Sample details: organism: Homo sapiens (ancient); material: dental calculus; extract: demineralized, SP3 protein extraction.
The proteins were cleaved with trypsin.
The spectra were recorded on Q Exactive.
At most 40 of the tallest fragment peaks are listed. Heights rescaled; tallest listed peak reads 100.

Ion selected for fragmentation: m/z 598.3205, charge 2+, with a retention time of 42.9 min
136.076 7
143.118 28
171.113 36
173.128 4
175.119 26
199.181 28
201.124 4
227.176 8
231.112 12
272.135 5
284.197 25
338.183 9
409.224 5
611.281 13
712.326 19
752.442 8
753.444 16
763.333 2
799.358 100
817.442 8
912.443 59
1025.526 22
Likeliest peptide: AVIISTGSEYR
Est. probability: 99%
Formula: C52H86N14O18
Calculated monoisotopic mass: 1194.6245 Da
Backbone bonds with an ion: 7 of 10
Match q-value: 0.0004
Measured neutral mass: 1194.626 Da
What each peak is: 136.076 = imm(Y) | 143.118 = a2 | 171.113 = b2 | 173.128 = int(IS-CO) | 175.119 = y1 | 199.181 = int(II-CO) | 201.124 = int(IS) | 227.176 = int(II) | 284.197 = b3 | 338.183 = y2 | 611.281 = y5 | 712.326 = y6 | 799.358 = y7 | 912.443 = y8 | 1025.526 = y9